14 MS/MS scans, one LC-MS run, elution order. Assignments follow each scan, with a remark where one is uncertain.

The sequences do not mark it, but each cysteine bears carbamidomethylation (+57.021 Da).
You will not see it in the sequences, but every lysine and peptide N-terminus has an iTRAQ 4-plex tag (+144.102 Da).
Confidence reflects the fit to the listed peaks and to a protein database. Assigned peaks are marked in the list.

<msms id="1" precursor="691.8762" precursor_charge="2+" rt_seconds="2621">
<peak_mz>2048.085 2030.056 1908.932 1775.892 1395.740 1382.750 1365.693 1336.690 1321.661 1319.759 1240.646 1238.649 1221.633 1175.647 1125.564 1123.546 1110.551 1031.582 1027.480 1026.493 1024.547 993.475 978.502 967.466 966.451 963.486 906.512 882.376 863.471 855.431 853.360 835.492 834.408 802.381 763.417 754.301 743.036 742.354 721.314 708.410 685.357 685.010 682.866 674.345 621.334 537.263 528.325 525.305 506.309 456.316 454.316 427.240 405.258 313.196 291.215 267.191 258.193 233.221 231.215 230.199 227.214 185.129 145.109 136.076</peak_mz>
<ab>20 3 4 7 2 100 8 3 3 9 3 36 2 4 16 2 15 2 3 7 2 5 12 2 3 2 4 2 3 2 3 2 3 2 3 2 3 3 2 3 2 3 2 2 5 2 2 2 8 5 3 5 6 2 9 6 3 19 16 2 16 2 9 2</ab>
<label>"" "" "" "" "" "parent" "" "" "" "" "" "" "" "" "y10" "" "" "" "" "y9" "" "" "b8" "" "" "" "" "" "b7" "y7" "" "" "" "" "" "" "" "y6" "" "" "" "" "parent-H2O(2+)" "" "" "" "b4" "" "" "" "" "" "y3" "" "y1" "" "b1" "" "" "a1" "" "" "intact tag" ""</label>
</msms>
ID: LVGNIAEDGGK with a sodium ion in place of a proton (+21.982 Da); the site is not settled
ID confidence: 40%
Alternative assignments: nothing close

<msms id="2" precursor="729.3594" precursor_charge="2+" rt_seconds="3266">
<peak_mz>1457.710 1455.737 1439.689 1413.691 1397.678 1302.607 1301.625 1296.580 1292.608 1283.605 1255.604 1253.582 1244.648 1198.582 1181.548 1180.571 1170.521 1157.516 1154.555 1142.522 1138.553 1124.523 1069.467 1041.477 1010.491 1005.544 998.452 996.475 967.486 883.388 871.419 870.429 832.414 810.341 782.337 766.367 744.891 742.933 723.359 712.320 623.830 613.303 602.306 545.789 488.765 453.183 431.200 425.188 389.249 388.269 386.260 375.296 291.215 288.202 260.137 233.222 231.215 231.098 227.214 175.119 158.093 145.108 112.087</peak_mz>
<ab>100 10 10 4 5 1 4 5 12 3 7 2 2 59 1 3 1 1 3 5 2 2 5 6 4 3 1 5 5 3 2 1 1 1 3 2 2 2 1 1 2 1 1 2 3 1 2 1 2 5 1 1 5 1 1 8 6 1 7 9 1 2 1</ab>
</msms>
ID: no reliable match

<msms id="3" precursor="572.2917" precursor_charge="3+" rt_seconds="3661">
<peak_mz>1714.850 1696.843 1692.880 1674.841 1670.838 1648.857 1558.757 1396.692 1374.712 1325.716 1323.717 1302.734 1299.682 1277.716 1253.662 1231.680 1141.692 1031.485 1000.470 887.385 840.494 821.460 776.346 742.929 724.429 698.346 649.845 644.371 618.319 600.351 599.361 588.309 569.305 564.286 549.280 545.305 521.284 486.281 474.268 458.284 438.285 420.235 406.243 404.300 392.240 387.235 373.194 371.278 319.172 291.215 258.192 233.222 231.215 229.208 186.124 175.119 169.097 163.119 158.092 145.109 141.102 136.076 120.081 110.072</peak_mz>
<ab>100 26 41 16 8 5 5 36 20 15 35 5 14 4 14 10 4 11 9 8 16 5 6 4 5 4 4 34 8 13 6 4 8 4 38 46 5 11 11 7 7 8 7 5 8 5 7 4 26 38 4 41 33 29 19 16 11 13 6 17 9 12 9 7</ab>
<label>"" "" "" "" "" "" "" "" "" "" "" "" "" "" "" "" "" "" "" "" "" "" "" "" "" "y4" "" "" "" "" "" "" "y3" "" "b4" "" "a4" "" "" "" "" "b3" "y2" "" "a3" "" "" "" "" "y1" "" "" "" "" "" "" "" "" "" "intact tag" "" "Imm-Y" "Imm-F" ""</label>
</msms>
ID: AGFEIPAAN(deam)EYDK with an M+1 precursor
ID confidence: 60%
Alternative assignments: nothing close

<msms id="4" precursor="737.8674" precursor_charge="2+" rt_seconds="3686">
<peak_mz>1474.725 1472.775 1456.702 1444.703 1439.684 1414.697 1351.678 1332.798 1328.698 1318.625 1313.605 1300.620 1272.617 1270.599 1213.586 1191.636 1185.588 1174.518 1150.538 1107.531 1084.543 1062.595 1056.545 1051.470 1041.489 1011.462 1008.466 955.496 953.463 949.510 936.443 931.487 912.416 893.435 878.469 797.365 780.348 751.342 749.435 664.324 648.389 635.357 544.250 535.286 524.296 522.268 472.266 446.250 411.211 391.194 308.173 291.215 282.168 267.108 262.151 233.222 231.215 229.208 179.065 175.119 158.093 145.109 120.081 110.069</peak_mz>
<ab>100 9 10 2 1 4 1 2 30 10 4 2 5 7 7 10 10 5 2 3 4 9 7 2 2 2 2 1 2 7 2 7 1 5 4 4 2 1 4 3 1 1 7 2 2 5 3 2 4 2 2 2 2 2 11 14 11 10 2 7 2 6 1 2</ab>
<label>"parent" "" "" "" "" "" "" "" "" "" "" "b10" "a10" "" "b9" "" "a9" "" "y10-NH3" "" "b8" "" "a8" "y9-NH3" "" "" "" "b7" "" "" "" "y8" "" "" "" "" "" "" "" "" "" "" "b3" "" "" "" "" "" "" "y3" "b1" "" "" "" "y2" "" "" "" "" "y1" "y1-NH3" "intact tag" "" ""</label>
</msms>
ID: YVDLIANEESR and a sodium ion in place of a proton (+21.982 Da), position not fixed by the fragments
ID confidence: 40%
Alternative assignments: nothing close

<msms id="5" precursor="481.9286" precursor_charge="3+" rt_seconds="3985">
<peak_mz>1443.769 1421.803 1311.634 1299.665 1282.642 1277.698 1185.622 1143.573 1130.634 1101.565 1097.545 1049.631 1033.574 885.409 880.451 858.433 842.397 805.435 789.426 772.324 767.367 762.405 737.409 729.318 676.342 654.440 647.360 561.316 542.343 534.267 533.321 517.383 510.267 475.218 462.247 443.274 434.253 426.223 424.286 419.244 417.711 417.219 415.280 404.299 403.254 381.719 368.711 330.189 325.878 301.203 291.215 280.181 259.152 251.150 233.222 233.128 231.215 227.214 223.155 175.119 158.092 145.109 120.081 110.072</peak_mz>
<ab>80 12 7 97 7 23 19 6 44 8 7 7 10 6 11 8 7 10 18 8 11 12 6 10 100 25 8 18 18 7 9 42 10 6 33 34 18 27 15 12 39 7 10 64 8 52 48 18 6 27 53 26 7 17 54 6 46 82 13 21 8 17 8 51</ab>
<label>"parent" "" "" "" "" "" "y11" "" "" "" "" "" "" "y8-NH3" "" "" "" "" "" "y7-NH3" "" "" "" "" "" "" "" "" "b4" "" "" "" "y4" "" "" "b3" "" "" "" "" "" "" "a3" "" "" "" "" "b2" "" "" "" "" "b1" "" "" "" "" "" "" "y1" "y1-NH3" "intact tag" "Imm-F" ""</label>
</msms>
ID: NALVIGAETFSR with a sodium ion in place of a proton (+21.982 Da) (unlocalised)
ID confidence: 40%
Alternative assignments: nothing close

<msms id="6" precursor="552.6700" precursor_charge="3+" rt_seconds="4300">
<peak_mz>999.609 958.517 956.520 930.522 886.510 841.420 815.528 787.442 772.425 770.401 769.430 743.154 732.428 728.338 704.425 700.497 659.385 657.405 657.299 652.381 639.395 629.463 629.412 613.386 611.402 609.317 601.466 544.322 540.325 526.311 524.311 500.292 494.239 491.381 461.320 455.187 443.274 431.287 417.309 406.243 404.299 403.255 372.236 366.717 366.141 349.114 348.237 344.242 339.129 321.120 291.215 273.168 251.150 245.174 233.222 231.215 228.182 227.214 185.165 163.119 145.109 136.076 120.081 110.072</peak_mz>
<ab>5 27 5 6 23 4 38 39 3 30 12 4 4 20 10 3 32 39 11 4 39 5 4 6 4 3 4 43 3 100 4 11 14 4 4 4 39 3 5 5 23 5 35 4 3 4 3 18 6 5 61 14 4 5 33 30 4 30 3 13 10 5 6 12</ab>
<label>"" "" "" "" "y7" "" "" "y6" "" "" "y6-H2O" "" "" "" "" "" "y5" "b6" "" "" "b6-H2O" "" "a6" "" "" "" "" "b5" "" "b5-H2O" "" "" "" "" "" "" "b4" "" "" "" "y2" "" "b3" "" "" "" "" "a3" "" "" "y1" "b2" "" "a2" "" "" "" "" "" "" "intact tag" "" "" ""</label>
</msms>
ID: GAVATLLVQN(-nh3)GTLK
ID confidence: 70%
Alternative assignments: nothing close

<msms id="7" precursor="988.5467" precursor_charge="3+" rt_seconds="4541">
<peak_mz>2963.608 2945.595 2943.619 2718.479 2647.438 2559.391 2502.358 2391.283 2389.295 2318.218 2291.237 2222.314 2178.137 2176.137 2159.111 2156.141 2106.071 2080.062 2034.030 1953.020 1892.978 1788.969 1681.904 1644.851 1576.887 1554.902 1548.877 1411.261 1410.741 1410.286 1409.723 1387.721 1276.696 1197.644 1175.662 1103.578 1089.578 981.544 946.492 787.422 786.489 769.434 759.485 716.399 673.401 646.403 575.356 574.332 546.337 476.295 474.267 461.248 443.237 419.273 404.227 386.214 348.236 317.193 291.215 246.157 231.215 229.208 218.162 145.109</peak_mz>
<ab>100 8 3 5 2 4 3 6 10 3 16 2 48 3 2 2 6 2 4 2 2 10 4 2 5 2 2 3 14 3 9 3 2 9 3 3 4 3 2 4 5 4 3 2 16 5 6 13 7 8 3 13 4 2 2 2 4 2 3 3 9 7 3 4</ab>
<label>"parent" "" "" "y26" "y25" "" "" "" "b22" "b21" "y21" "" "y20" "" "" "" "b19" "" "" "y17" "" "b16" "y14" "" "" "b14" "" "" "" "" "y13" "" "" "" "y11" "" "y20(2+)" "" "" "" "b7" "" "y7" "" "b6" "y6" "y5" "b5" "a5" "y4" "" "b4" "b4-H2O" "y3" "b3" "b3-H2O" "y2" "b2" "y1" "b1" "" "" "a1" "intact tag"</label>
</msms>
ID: TASGIVLPGAAAEKPDMGEVIAVGAGK, carrying a sodium ion in place of a proton (+21.982 Da) at an undetermined site
ID confidence: 90%
Alternative assignments: nothing close
Organism: Neisseria gonorrhoeae

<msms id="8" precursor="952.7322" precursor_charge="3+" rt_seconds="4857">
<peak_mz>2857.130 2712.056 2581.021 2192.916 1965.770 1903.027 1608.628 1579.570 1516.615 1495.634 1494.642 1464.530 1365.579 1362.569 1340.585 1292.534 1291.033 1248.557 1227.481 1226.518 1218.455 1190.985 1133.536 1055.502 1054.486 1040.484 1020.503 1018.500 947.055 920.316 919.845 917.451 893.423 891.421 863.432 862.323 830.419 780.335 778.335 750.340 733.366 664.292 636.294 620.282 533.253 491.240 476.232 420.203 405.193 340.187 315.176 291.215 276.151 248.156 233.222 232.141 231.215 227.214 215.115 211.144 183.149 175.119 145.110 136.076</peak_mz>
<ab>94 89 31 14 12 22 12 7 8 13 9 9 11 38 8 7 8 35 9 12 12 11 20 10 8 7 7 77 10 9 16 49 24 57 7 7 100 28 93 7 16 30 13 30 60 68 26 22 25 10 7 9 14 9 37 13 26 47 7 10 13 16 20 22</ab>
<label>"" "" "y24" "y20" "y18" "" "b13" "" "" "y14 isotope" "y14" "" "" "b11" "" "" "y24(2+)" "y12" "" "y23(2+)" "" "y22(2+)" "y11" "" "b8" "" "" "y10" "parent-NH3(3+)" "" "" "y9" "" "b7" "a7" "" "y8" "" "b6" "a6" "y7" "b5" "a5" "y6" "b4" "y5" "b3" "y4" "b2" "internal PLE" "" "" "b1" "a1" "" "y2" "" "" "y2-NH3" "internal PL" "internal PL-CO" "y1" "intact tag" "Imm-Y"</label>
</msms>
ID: MEAGMNLYGNDMDDDTSPLEAGMGR with a sodium ion in place of a proton (+21.982 Da) (unlocalised)
ID confidence: 90%
Alternative assignments: nothing close

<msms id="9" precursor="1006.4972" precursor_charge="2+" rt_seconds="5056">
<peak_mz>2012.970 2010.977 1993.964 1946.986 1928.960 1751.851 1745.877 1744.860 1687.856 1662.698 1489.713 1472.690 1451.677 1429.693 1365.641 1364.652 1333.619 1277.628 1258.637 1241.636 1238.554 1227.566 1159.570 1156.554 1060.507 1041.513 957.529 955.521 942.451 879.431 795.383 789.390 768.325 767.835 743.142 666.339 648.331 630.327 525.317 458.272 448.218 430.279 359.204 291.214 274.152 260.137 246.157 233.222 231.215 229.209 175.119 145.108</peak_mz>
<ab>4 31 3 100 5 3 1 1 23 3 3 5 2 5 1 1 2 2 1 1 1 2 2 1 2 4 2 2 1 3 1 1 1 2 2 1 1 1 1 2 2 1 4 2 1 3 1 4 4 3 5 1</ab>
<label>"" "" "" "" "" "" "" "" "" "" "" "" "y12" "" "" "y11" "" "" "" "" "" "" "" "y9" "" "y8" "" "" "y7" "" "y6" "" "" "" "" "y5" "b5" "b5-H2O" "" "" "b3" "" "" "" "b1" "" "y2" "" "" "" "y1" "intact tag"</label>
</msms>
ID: ESSLSHADVFECLFAR
ID confidence: 90%
Alternative assignments: nothing close
Mass error: +10.3 ppm
Backbone bonds with an ion: 11 of 15
Organism: Neisseria gonorrhoeae

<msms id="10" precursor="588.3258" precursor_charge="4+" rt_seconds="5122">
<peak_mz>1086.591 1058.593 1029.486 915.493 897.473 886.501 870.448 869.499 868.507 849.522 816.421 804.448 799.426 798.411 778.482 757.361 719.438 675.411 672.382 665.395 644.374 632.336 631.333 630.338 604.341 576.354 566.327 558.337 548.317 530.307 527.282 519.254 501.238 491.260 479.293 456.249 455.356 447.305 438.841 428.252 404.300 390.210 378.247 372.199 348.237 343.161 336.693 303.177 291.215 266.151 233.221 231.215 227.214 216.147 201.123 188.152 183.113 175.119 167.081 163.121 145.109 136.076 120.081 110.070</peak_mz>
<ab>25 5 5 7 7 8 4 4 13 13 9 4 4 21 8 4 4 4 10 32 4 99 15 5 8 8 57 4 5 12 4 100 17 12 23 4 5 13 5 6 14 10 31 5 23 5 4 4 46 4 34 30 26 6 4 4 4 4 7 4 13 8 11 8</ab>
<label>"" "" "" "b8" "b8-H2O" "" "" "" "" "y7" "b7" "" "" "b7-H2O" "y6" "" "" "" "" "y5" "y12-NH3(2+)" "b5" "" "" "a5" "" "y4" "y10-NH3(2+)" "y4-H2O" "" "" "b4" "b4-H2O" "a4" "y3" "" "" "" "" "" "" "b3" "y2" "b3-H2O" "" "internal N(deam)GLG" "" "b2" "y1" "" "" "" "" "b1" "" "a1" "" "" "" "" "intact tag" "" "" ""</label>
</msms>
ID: ASSEIPSVMN(deam)GLGIAIVSTSK
ID confidence: 85%
Alternative assignments: nothing close
Mass error: +1.5 ppm
Backbone bonds with an ion: 14 of 20
Organism: Neisseria gonorrhoeae

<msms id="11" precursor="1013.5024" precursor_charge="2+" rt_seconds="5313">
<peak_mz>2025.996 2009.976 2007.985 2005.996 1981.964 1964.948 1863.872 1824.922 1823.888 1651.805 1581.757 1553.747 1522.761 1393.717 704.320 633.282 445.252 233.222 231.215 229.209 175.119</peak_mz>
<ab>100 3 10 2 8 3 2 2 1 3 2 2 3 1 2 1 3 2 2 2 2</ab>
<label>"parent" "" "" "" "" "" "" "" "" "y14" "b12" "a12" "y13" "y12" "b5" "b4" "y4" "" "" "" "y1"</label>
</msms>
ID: TEEEAWLLNTVEAQAR + a sodium ion in place of a proton (+21.982 Da) (site open)
ID confidence: 40%
Alternative assignments: nothing close

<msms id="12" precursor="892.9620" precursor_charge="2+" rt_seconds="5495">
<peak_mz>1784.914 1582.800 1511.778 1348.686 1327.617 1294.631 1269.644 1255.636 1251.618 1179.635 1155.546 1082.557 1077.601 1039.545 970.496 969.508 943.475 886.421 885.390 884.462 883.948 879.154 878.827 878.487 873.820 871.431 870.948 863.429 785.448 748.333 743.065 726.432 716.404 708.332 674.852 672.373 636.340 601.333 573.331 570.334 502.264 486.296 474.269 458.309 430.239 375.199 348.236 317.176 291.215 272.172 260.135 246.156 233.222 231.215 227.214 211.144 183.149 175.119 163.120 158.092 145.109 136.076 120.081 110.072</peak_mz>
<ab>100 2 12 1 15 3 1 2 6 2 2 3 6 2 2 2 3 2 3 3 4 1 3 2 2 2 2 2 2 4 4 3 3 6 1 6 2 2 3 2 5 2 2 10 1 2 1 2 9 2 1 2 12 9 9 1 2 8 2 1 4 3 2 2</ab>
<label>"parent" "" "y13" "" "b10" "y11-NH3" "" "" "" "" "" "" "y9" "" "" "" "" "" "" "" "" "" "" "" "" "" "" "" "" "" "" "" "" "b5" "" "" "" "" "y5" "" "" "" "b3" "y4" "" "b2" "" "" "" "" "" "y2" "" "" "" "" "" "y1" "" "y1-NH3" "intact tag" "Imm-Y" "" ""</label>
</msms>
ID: ETVPDYVIEDVLAR, carrying a sodium ion in place of a proton (+21.982 Da) at an undetermined site
ID confidence: 90%
Alternative assignments: nothing close
Organism: Neisseria gonorrhoeae

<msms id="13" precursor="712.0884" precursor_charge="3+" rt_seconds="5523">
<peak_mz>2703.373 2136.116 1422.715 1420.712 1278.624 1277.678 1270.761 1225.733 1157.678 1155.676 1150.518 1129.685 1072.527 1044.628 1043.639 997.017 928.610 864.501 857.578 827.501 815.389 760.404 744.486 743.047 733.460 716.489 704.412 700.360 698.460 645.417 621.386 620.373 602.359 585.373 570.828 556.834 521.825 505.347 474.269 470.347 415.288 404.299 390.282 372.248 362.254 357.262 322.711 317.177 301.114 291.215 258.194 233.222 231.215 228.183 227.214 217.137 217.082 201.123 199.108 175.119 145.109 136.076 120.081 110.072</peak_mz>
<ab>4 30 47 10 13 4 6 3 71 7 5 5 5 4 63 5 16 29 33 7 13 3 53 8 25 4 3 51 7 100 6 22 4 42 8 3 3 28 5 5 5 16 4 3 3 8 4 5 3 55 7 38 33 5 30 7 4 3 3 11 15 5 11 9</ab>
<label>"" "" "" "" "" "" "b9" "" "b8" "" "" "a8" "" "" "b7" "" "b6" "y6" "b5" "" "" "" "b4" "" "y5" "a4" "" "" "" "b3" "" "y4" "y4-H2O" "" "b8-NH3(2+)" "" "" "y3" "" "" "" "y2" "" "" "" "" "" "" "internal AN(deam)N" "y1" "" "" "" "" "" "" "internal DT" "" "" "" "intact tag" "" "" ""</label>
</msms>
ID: KLDVIAN(deam)NIMIDTLK
ID confidence: 70%
Alternative assignments: KLDVIANN(deam)IMIDTLK, probability 25%
These differ only in where the modification sits.
Organism: Neisseria gonorrhoeae

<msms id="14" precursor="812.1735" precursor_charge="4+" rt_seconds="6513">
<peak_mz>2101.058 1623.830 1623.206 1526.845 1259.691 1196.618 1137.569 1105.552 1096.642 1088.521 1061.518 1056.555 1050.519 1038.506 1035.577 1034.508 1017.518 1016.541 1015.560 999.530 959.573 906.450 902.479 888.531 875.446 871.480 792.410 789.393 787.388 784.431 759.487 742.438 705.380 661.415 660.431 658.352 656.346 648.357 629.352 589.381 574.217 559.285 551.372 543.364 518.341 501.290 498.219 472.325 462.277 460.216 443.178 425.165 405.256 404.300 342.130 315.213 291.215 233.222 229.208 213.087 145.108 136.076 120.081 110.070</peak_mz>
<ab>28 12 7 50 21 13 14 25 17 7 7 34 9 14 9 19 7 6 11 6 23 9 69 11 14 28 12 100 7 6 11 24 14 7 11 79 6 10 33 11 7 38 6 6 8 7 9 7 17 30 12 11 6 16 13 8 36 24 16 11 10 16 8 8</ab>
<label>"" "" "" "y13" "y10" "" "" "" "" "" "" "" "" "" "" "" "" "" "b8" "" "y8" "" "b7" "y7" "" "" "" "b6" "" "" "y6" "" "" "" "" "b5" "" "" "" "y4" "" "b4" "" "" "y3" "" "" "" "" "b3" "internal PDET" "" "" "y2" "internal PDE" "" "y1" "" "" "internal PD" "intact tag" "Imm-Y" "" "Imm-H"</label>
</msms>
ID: EADVVMLLLPDETM(ox)PAVYHAEVAANLK with an M+2 precursor
ID confidence: 90%
Alternative assignments: nothing close
Backbone bonds with an ion: 15 of 26
Organism: Neisseria gonorrhoeae

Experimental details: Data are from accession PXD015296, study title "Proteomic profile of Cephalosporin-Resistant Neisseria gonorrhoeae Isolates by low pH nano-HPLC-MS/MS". The sample was obtained from Neisseria gonorrhoeae. Sample details: material: cells; medium: GC agar; time: 20 h growth; extract: whole-cell lysate, tryptic peptides; itraq channels: reference strain ATCC 49226 (114) and three cephalosporin-resistant clinical isolates (115, 116, 117). Digestion of the proteins employed trypsin. Instrument for these spectra: Q Exactive.